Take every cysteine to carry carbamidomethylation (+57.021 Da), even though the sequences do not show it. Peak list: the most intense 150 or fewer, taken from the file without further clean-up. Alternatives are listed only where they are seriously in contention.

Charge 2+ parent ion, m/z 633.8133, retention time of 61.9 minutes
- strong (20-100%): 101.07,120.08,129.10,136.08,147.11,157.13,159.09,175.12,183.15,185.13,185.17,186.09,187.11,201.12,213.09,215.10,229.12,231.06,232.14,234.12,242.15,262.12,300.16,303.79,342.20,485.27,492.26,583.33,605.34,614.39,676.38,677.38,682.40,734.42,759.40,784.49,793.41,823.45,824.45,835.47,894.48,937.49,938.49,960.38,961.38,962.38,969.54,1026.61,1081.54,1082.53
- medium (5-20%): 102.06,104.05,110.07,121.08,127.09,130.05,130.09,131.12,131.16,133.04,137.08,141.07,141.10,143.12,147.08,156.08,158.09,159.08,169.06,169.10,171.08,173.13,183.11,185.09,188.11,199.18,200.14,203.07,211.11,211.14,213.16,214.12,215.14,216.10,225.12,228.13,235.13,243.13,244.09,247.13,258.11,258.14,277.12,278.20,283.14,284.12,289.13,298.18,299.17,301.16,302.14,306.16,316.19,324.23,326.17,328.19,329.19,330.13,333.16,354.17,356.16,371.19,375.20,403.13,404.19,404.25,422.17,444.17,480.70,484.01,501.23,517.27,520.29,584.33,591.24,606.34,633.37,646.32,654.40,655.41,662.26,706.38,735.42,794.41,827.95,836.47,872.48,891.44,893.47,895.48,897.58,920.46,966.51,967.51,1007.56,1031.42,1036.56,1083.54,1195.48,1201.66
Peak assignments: 175.12: y1, 306.16: y2, 492.26: y4, 605.34: y5, 676.38: y6, 823.45: y7, 937.49: y8, 1036.56: y9, 231.06: b2, 330.13: b3, 444.17: b4, 591.24: b5, 158.09: y1-NH3, 289.13: y2-NH3, 920.46: y8-NH3, 203.07: a2, 302.14: a3, 333.16: int(NFA), 104.05: imm M, 120.08: imm F, 121.08: imm F isotope, 606.34: y5 isotope, 677.38: y6 isotope, 824.45: y7 isotope, 938.49: y8 isotope
Top hit: DDVNFAISVMR
Confidence: very high, 99%
Mods: none; Formula: C54H87N15O18S; Error: +3.6 ppm; Share of listed intensity explained: 23%; Protein match: Alanine--glyoxylate aminotransferase 2, mitochondrial (LOC116306337, A0A6P8J3S5); Precursor neutral mass: 1265.612 Da; Order not shown by the fragments: S8-V9

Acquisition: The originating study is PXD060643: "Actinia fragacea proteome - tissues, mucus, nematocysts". Taxon: Actinia fragacea. Sample conditions: extract: SDT buffer protein extract, trypsin digest. The digestion used trypsin. Instrument: Q Exactive HF, HCD.